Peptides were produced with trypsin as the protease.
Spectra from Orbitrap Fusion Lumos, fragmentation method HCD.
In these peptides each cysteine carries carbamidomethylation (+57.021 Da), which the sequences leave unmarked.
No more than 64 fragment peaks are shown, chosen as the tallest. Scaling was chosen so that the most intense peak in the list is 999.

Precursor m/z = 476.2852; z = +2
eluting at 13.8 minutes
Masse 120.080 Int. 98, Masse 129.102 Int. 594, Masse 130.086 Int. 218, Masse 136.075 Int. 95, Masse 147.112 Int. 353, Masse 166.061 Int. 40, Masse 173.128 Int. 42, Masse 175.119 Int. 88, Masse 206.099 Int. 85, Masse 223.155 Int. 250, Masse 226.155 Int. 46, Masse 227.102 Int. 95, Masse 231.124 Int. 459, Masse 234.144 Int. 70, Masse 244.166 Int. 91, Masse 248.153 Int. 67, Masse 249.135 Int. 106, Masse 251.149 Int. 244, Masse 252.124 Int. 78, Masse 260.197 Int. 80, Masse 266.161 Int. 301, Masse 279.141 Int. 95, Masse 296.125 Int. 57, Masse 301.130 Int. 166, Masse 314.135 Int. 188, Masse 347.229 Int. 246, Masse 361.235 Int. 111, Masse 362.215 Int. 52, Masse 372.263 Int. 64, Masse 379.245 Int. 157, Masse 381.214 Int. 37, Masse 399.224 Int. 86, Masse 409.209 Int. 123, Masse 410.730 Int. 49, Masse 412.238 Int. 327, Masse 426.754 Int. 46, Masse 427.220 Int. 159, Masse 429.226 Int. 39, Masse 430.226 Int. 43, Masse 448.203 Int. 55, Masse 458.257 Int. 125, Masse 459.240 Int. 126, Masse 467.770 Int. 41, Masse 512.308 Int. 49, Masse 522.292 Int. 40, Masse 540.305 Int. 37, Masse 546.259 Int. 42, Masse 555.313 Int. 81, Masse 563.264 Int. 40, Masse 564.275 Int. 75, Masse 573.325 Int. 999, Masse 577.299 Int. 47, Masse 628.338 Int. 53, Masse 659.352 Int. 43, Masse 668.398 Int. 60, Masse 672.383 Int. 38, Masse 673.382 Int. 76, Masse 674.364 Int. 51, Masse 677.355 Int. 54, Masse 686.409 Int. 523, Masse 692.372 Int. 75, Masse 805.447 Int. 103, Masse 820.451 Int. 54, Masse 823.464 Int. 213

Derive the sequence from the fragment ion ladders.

The precursor m/z of 476.2852 at charge 2+ translates to a neutral mass of 950.556 Da.

y ladder (C-terminus first), start = water + proton (19.018):
y1 147.112: +128.094 = K
y2 260.197: +113.085 = L/I
y3 347.229: +87.032 = S
y5 573.325: +226.096 = a gap that may be E + P (this step gives no order)
y6 686.409: +113.084 = L/I
y7 823.464: +137.055 = H
Between the last y ion and the whole peptide (MH+): 128.10 = K

b series, N-terminal end first, starting from the mass of a proton (1.007):
b2 266.161: +265.154 = a gap that may be H + K (this step gives no order)
b3 379.245: +113.084 = L/I
b? 692.372: +313.127 = a gap, left open
Subtract the last b ion from the whole peptide (MH+, less water): 241.18 = a gap that may be K + L/I (this step gives no order)

Sequence with mass gaps: KHL[gap 226.096]SLK. Leu and Ile weigh the same, so both are written L.

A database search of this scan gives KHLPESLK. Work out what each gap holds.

PE accounts for the 226.096 gap (calc. 226.095).
Total: 950.555 Da calculated, 950.556 Da from the precursor.

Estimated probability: 0.99
Identified fragments: 129.102 [y1-H2O] | 130.086 [y1-NH3] | 147.112 [y1] | 223.155 [internal HL-CO] | 227.102 [internal PE] | 248.153 [b2-H2O] | 249.135 [b2-NH3] | 251.149 [internal HL] | 260.197 [y2] | 266.161 [b2] | 296.125 [internal PES-H2O] | 314.135 [internal PES] | 347.229 [y3] | 361.235 [b3-H2O] | 362.215 [b3-NH3] | 379.245 [b3] | 412.238 [y7++] | 427.220 [internal LPES] | 458.257 [y4-H2O] | 467.770 [precursor-NH3++] | 555.313 [y5-H2O] | 573.325 [y5] | 668.398 [y6-H2O] | 674.364 [b6-H2O] | 686.409 [y6] | 692.372 [b6] | 823.464 [y7]